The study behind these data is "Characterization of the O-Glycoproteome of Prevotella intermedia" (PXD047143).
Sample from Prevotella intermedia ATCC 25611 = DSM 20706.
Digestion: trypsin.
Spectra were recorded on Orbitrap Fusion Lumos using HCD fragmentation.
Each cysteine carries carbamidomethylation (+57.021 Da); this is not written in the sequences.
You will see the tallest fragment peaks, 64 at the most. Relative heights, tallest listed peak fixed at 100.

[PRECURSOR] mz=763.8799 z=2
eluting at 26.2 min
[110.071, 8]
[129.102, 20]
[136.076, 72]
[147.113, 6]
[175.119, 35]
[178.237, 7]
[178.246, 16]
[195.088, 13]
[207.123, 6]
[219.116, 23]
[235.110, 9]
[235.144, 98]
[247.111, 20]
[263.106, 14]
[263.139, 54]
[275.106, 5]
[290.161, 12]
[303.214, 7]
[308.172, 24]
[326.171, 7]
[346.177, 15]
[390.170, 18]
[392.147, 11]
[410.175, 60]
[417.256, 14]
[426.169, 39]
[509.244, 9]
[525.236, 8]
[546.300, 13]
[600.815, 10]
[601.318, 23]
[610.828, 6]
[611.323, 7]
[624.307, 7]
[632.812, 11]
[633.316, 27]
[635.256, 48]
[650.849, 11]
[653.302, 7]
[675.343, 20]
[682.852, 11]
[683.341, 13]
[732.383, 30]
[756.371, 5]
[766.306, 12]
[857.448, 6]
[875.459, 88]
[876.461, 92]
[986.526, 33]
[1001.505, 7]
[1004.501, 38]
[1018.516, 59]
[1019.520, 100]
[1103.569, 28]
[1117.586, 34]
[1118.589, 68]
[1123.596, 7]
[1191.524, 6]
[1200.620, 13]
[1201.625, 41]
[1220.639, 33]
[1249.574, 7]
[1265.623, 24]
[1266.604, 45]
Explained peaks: 136.076: immonium Y; 175.119: y1+; 235.144: a2+; 263.139: b2+; 303.214: y2+; 346.177: b3-CH4SO+; 390.170: M(+15.99)VE(+14.02) internal; 410.175: b3+; 417.256: y3+; 509.244: b4+; 546.300: y4+; 600.815: y10-CH4SO++; 624.307: y10-NH3++; 632.812: y10++; 675.343: y5+; 857.448: y7-H2O+; 875.459: y7+; 876.461: y7+ iso1; 1018.516: y8+; 1117.586: y9+; 1200.620: y10-CH4SO+
Call: YVM(+15.99)VE(+14.02)LSEENKR
Estimated probability: 90%
Not ruled out: -
Mods: oxidation on M3 and methylation on E5 | Formula: C65H107N17O23S | Matched intensity: 45% | Bonds covered: 9 of 11 | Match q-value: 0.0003 | Stretches of unproven order: Y1-V2, L6-S7